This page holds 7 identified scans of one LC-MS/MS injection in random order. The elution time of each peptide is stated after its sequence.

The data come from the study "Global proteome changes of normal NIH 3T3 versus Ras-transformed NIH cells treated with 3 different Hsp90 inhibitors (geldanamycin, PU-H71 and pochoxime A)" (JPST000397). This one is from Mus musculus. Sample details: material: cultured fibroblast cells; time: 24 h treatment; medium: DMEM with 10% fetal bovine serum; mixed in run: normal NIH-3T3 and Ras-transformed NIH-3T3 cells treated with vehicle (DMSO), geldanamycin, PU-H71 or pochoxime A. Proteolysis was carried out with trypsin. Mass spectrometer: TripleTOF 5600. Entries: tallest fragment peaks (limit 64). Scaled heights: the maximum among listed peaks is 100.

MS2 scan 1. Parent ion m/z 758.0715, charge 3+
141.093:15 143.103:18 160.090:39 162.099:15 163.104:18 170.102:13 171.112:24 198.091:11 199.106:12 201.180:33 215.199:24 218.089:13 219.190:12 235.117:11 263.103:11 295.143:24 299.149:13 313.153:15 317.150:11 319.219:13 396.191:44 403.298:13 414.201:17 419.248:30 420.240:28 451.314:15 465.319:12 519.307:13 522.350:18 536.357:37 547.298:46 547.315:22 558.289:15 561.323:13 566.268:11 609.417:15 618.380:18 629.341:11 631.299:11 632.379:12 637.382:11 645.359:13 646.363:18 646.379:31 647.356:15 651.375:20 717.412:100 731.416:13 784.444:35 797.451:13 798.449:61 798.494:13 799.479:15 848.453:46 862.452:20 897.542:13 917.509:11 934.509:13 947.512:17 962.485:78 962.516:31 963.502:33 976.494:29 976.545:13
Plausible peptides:
  [+304.2054]-NQVAMNPTNTIFDAK[+304.2054], 0.99
Peak annotations: 419.248 b1; 451.314 y1; 519.307 a2; 522.350 y2; 547.315 b2; 618.380 a3; 629.341 b3-NH3; 637.382 y3; 646.379 b3; 647.356 y9-NH3++; 717.412 b4; 784.444 y4; 848.453 b5; 897.542 y5; 962.485 b6
Recorded at 30.3 min

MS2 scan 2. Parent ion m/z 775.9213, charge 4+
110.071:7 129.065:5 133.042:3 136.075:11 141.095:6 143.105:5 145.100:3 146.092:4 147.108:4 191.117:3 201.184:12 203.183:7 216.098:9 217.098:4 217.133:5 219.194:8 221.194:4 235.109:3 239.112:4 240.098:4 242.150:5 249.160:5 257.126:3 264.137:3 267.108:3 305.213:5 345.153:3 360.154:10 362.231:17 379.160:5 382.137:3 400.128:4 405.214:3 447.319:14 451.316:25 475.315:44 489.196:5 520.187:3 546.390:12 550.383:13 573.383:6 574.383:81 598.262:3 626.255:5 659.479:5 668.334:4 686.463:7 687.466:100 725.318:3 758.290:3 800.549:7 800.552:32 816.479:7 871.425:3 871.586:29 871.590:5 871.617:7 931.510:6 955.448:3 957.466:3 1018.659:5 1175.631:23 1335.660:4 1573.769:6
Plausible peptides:
  [+304.2054]-GLVLIAFSQYLQQC[+57.0215]PFDEHVK[+304.2054], 0.99
Peak annotations: 110.071 imm. H; 133.042 imm. C(cam); 136.075 imm. Y; 216.098 internal SQ; 239.112 internal EH-CO; 242.150 internal LQ; 267.108 internal EH; 305.213 whole tag; 360.154 internal PFD; 362.231 b1; 379.160 internal SQY; 405.214 internal QYL; 447.319 a2; 451.316 y1; 475.315 b2; 489.196 internal PFDE; 520.187 internal C[+57.0215]PFD; 546.390 a3; 550.383 y2; 574.383 b3; 626.255 internal PFDEH; 668.334 y8++; 687.466 b4; 725.318 internal PFDEHV; 800.552 b5; 816.479 y4; 871.590 b6; 931.510 y5; 1018.659 b7; 1175.631 y7; 1335.660 y8; 1573.769 y10-H2O
Recorded at 52.4 min

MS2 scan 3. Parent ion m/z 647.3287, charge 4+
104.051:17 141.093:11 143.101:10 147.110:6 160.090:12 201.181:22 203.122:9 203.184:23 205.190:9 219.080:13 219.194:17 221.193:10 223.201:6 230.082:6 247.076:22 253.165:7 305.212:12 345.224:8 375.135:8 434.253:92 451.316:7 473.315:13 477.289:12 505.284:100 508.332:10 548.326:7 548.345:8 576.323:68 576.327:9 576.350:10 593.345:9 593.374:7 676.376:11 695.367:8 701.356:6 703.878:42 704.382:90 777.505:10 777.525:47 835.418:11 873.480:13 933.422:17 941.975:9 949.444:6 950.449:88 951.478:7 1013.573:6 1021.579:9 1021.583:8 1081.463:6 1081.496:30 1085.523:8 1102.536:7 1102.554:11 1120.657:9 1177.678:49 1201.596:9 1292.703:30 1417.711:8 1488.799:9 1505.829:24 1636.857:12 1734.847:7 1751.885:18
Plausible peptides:
  [+304.2054]-EAAQMDMVNDGVEDLRGK[+304.2054], 0.99
Peak annotations: 104.051 imm. M; 219.080 internal MD-CO; 247.076 internal MD; 305.212 whole tag; 434.253 b1; 451.316 y1; 477.289 a2; 505.284 b2; 508.332 y2; 548.326 a3; 576.327 b3; 695.367 y10-NH3++; 703.878 y10++; 704.382 b4; 777.525 y4; 835.418 b5; 933.422 b6-NH3; 941.975 y14++; 950.449 b6; 1021.583 y6; 1081.496 b7; 1120.657 y7; 1177.678 y8; 1292.703 y9; 1488.799 y11-NH3; 1505.829 y11; 1636.857 y12; 1734.847 y13-NH3; 1751.885 y13
Recorded at 34.8 min

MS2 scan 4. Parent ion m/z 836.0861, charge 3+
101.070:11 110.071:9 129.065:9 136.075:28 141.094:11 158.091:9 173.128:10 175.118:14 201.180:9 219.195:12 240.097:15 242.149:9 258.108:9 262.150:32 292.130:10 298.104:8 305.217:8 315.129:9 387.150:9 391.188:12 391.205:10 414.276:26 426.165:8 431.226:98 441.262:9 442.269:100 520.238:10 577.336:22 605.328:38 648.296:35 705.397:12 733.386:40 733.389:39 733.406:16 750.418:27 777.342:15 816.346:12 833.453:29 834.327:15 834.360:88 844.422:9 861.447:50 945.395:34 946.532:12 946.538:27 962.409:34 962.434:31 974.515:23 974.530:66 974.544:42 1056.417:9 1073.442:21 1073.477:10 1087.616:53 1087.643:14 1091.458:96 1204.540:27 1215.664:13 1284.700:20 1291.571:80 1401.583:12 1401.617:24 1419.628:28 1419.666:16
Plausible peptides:
  [+304.2054]-HYQQLLQSLEQGEQEESR, 0.99
Peak annotations: 101.070 imm. Q; 110.071 imm. H; 136.075 imm. Y; 158.091 y1-NH3; 175.118 y1; 240.097 internal EQ-H2O; 242.149 internal QL; 258.108 internal EQ; 262.150 y2; 292.130 internal YQ; 315.129 internal EQG; 387.150 internal EQE; 391.188 y3; 414.276 a1; 431.226 b4++; 442.269 b1; 520.238 y4; 577.336 a2; 605.328 b2; 648.296 y5; 705.397 a3; 733.389 b3; 777.342 y6; 816.346 y7-H2O; 833.453 a4; 834.360 y7; 844.422 b4-NH3; 861.447 b4; 945.395 y8-NH3; 946.538 a5; 962.409 y8; 974.530 b5; 1073.442 y9-H2O; 1087.616 b6; 1091.458 y9; 1204.540 y10; 1215.664 b7; 1284.700 b8-H2O; 1291.571 y11; 1401.617 y12-H2O; 1419.628 y12
Recorded at 38.4 min

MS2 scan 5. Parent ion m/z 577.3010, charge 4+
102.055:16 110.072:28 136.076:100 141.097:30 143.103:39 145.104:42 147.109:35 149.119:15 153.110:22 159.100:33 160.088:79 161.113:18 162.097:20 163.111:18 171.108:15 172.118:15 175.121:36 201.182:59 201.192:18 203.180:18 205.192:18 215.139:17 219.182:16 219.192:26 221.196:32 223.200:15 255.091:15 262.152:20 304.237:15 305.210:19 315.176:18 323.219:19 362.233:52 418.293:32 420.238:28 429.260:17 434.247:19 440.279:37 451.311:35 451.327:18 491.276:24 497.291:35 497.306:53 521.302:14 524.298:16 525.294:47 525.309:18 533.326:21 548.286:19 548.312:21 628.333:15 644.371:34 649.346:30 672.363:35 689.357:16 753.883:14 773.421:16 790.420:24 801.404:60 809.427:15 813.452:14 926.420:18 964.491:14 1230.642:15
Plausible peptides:
  [+304.2054]-GYFEYIEENK[+304.2054]YSR, 0.99
Peak annotations: 102.055 imm. E; 136.076 imm. Y; 175.121 y1; 262.152 y2; 305.210 whole tag; 362.233 b1; 429.260 y4++; 497.306 a2; 525.294 b2; 644.371 a3; 672.363 b3; 801.404 b4
Recorded at 35.1 min

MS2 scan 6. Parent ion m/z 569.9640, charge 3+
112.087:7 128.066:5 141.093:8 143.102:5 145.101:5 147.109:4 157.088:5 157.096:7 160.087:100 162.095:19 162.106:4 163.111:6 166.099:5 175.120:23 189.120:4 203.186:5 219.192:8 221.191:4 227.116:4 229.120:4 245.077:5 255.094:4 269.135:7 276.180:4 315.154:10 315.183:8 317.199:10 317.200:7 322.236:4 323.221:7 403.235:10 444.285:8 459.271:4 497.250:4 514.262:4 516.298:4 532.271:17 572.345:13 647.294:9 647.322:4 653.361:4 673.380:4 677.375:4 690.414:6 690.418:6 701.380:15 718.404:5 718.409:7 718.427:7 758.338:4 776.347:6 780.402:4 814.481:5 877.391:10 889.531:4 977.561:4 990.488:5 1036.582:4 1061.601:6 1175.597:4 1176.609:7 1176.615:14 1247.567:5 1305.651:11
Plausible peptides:
  [+304.2054]-RAGELTEDEVER, 0.99
Peak annotations: 112.087 imm. R-NH3; 175.120 y1; 315.154 y5-H2O++; 403.235 y3; 514.262 y4-H2O; 532.271 y4; 572.345 b3-NH3; 647.294 y5; 690.418 a4; 701.380 b4-NH3; 718.409 b4; 758.338 y6-H2O; 776.347 y6; 814.481 b5-NH3; 877.391 y7; 990.488 y8; 1061.601 b7; 1176.615 b8; 1247.567 y11; 1305.651 b9
Recorded at 16.0 min

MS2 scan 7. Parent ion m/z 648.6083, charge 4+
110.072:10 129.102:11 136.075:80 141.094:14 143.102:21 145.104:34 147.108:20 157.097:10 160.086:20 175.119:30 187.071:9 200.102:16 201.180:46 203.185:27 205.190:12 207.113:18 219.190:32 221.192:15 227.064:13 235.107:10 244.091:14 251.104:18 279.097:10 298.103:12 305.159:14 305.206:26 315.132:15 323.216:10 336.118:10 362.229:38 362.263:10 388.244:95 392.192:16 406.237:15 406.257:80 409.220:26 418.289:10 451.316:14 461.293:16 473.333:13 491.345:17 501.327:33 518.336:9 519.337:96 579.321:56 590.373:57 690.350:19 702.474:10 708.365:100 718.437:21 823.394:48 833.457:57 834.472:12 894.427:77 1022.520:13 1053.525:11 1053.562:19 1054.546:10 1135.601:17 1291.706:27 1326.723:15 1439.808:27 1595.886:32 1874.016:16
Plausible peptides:
  [+304.2054]-TIAQDYGVLK[+304.2054]ADEGISFR, 0.99
Peak annotations: 129.102 internal GV-CO; 136.075 imm. Y; 157.097 internal GV; 175.119 y1; 187.071 internal AD; 200.102 internal AQ; 207.113 internal SF-CO; 235.107 internal SF; 244.091 internal QD; 251.104 internal DY-CO; 279.097 internal DY; 305.159 y2-NH3; 336.118 internal DYG; 392.192 y3-NH3; 406.257 b1; 409.220 y3; 491.345 a2; 501.327 b2-H2O; 519.337 b2; 579.321 y5; 590.373 b3; 690.350 y6-H2O; 702.474 internal GVLK[+304.2054]; 708.365 y6; 718.437 b4; 823.394 y7; 833.457 b5; 894.427 y8; 1053.562 b7; 1135.601 b8-NH3; 1326.723 y9; 1439.808 y10; 1595.886 y12; 1874.016 y14
Recorded at 40.4 min